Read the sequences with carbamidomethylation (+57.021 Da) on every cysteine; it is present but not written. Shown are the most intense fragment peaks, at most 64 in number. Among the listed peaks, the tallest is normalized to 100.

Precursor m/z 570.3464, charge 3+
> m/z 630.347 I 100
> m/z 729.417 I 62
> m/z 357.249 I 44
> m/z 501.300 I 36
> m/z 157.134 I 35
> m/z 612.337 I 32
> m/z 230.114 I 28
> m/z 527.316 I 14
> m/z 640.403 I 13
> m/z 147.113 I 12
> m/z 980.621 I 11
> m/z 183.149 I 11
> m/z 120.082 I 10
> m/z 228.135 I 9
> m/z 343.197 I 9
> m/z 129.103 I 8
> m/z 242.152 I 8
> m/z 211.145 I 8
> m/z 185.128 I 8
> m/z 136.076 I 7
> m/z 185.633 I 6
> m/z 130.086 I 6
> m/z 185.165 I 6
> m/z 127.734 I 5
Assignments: [(147.113, "y1+ +K"), (357.249, "y3+ +PI"), (501.300, "y5+ +GS"), (630.347, "y6+ +E"), (729.417, "y7+ +V"), (185.128, "b2+ +AI"), (527.316, "b5+ +TQL"), (640.403, "b6+ +I"), (980.621, "b9+ +LNL"), (129.103, "y1-H2O+"), (130.086, "y1-NH3+"), (242.152, "y5-H2O++"), (612.337, "y6-H2O+"), (157.134, "a2+"), (183.149, "internal-PI-CO"), (211.145, "internal-PI"), (228.135, "internal-LN"), (230.114, "internal-TQ"), (343.197, "internal-ITQ")]
Shortlist:
1) AITQLILNLVEGSPIK (99%)
Mods: none; Precursor mass error: +2.3 ppm; Bonds covered: 8 of 15; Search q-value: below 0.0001; Order taken from the database: A1-I2, T3-L5, L7-L9, G12-S13, P14-I15

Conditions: Protease: trypsin. MS/MS on Q Exactive HF, fragmentation by HCD.